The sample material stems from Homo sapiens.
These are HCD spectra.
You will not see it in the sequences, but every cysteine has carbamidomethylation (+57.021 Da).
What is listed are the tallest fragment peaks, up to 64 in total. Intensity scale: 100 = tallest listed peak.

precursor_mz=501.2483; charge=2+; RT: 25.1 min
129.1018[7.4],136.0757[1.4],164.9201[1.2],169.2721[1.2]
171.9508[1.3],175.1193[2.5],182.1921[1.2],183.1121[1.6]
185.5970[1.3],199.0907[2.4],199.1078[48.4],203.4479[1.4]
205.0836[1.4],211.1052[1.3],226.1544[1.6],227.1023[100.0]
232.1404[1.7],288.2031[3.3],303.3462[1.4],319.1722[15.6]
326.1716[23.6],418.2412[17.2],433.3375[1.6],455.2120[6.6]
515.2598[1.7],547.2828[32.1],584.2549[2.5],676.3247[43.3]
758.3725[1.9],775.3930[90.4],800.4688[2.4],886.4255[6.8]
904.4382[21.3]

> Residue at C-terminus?
Arginine, symbol R.

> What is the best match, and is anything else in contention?
PEVEQ[Deamidated]VSGR, near certain, 99%

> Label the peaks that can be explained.
y1 (175.12), a2 (199.11), b2 (227.10), y2 (232.14), y3 (319.17), b3 (326.17), y4 (418.24), b4 (455.21), y5 (547.28), b5 (584.25), y6 (676.32), y7-NH3 (758.37), y7 (775.39), y8-H2O (886.43), y8 (904.44)

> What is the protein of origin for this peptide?
Alanyl-tRNA editing protein Aarsd1 (AARSD1, Q9BTE6), residues 178 to 186.